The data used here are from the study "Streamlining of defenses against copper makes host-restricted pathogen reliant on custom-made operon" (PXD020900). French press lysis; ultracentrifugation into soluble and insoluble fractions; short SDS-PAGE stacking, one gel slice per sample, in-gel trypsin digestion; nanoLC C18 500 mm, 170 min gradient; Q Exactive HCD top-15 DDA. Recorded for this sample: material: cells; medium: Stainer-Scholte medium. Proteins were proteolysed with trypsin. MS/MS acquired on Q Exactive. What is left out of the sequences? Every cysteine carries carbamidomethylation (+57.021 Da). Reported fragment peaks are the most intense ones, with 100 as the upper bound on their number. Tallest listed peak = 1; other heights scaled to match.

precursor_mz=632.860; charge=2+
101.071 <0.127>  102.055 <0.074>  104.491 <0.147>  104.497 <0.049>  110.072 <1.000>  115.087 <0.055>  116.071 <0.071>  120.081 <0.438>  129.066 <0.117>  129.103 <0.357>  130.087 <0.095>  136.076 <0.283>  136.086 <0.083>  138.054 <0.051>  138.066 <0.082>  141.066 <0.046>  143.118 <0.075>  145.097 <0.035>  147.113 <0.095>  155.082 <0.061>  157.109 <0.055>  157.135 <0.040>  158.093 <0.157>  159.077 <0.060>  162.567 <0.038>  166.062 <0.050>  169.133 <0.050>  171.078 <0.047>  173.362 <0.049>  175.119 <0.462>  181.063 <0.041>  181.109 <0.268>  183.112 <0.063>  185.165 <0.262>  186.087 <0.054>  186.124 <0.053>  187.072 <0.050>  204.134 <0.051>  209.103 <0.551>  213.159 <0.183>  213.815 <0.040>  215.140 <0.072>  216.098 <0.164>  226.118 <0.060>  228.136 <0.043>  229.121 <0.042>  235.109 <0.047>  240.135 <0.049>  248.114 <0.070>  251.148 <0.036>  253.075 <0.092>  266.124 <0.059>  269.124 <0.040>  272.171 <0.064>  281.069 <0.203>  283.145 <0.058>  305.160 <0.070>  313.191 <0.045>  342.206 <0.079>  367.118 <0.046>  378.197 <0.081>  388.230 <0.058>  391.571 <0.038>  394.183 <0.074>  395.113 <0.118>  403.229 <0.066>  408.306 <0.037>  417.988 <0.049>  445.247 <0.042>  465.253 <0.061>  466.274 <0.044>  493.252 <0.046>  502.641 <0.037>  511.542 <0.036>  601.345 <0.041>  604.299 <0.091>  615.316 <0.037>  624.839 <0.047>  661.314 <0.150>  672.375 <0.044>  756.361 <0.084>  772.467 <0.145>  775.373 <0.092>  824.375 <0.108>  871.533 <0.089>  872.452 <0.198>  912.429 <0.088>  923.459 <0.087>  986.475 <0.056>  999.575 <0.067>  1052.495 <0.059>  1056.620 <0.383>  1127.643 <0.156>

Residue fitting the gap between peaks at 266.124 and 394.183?
Measured gap 128.059 versus residue mass 128.059: a match to glutamine (Q).

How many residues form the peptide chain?
13 residues in total.

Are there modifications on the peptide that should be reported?
Modifications to report: none.

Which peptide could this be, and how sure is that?
HAGQVGTILGVGR, probability 99%

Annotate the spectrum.
110.072 immonium H
209.103 b2
175.119 y1
1056.620 y11
181.109 a2
158.093 y1-NH3
1127.643 y12
772.467 y8
101.071 immonium Q
871.533 y9
394.183 b4
248.114 b3-H2O
465.253 a5
266.124 b3
388.230 y4
157.109 y1-H2O
493.252 b5